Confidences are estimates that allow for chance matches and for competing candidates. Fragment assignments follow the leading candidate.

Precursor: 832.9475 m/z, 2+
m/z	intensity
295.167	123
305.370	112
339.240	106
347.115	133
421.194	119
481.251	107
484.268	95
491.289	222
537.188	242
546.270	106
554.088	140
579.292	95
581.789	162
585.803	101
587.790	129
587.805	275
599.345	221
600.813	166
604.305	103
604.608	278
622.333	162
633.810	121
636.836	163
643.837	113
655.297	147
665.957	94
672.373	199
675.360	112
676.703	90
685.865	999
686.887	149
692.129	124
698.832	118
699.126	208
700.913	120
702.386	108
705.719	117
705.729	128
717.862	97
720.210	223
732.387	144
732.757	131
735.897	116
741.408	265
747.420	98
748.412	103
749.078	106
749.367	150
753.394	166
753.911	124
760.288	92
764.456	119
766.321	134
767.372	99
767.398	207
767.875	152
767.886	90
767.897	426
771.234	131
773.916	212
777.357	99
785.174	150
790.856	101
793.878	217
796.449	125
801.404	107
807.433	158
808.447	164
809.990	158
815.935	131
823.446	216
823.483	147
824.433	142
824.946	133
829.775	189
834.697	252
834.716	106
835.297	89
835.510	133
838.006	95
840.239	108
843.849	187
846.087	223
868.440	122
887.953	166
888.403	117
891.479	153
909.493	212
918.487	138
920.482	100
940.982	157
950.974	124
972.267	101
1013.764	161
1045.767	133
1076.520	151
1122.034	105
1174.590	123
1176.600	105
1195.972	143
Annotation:
ion	m/z
y2 +YL	295.167
y4 +PV	491.289
b8	918.487
b12++	587.805
b14++ +PV	685.865
b15++ +Y	767.398
b7-H2O	801.404
b12-NH3++	579.292
precursor-NH3++	824.433
Interpretation: KGNYAERVGAGAPVYL - very likely
Mods: none; Mass error: +7.3 ppm; Explained intensity: 15%; Bonds covered: 4 of 15; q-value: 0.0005; From protein: Histone H2A.J (H2aj, Q8R1M2); Position in protein: 37-52; Taxon: Mus musculus; Neutral mass: 1663.880 Da

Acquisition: The sample under study is from Mus musculus. No digest: the peptides were measured without adding a protease. Instrument | timsTOF HT.